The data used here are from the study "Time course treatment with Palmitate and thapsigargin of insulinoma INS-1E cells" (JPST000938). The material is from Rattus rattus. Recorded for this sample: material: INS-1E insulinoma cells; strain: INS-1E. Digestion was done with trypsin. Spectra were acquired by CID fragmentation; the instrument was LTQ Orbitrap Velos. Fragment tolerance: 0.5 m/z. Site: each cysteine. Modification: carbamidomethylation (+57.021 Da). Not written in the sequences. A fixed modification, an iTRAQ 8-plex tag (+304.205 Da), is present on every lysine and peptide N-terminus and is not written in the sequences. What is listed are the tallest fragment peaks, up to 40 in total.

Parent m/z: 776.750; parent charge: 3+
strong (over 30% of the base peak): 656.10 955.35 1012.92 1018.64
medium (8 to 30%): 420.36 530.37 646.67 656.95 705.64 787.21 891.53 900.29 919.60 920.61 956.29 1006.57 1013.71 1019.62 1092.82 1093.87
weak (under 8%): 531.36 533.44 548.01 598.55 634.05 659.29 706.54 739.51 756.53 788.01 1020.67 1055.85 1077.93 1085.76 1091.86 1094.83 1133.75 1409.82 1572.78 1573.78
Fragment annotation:
- 420.36: b1+
- 530.37: y4+
- 531.36: y4+ isotope
- 533.44: b2+
- 548.01: b6++
- 598.55: b7++
- 646.67: b3+ or b8-H2O++
- 656.10: b8++
- 705.64: b9++
- 739.51: y6-NH3+
- 756.53: y6+
- 787.21: b10++
- 900.29: b12++
- 919.60: y7+
- 920.61: y7+ isotope
- 955.35: y15++
- 1012.92: b14++
- 1018.64: y8+
- 1019.62: y8+ isotope
- 1077.93: b15++
- 1133.75: y9+
- 1409.82: b9+
- 1572.78: b10+
- 1573.78: b10+ isotope
Possible peptides:
1. DIIREYTDVYPEIIER (99%)
Modified residues: only the fixed ones
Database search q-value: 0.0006
Source protein: Melanoma-associated antigen D1 (Maged1, Q9ES73)
Residues: 497-512
Measured neutral mass: 2327.228 Da
Residues whose order the peaks leave open: I3-Y6, P11-E12